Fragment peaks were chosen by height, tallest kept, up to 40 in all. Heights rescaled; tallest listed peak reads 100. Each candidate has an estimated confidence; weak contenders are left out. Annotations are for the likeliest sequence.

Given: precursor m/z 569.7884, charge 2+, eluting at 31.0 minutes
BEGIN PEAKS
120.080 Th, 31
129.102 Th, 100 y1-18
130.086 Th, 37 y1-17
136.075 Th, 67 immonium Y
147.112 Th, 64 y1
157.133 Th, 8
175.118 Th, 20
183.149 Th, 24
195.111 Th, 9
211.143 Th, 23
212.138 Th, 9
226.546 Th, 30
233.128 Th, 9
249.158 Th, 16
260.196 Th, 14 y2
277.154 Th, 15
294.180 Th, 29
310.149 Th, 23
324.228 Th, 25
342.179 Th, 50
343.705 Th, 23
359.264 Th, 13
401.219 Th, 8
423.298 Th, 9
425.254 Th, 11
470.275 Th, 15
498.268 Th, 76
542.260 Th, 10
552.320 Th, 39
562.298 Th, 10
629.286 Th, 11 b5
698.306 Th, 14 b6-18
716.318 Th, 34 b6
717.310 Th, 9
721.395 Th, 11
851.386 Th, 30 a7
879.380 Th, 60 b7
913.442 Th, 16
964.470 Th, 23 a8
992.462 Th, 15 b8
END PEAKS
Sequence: REDVESYIK
Confidence: very strong
Formula: C49H79N13O18
Bond coverage: 4 of 8
Protein: Ribonuclease Y (rny, H9UDW2)
Precursor neutral mass: 1137.562 Da
Order not shown by the fragments: R1-E5

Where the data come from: Species: Fervidobacterium pennivorans DSM 9078. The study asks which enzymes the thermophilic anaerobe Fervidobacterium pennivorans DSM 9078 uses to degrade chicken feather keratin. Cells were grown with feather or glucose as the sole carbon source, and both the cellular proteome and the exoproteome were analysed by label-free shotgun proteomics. Sample conditions: strain: DSM 9078; genome: CP003260. Enzyme: trypsin. Which instrument? Orbitrap Exploris 480.